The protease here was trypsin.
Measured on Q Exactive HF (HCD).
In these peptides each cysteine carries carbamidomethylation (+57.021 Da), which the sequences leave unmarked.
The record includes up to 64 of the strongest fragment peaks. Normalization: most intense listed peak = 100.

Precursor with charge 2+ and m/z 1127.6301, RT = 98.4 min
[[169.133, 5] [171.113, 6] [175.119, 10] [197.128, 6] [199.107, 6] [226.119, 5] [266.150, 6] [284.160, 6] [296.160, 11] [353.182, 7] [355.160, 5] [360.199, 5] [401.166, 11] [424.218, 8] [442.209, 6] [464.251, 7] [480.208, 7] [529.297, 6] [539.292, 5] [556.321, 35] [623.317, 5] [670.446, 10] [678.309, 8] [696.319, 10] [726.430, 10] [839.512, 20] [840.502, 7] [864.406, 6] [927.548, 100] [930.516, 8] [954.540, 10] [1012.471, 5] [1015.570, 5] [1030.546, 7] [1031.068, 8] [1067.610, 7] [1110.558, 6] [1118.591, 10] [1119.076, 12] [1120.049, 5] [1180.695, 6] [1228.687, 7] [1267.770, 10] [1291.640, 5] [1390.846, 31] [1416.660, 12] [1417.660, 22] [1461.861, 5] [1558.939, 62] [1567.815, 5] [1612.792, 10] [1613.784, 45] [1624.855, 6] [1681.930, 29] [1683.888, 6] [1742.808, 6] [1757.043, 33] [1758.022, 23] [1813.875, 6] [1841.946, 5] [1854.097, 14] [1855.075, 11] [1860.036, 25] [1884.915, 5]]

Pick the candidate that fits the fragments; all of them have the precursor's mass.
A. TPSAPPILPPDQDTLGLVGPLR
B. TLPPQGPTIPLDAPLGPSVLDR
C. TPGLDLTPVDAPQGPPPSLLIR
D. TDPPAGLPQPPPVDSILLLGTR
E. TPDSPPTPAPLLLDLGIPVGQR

Answer E: TPDSPPTPAPLLLDLGIPVGQR. Series b and y, matched ions: 2 for A, 1 for B, 2 for C, 1 for D and 18 for E.

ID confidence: 0.99
Assigned peaks: int PV-CO = 169.133; a2+ = 171.113; y1+ = 175.119; int PV = 197.128; b2+ = 199.107; int PAP = 266.150; int PPT = 296.160; y3+ = 360.199; b4+ = 401.166; int PPTPA = 464.251; b5-H2O+ = 480.208; y5-NH3+ = 539.292; y5+ = 556.321; b7-H2O+ = 678.309; b7+ = 696.319; y7+ = 726.430; y8+ = 839.512; b9+ = 864.406; y18++ = 927.548; y9+ = 954.540; y10+ = 1067.610; y11+ = 1180.695; y13+ = 1390.846; y14+ = 1461.861; y15+ = 1558.939; b16-H2O+ = 1567.815; y17+ = 1757.043; y18+ = 1854.097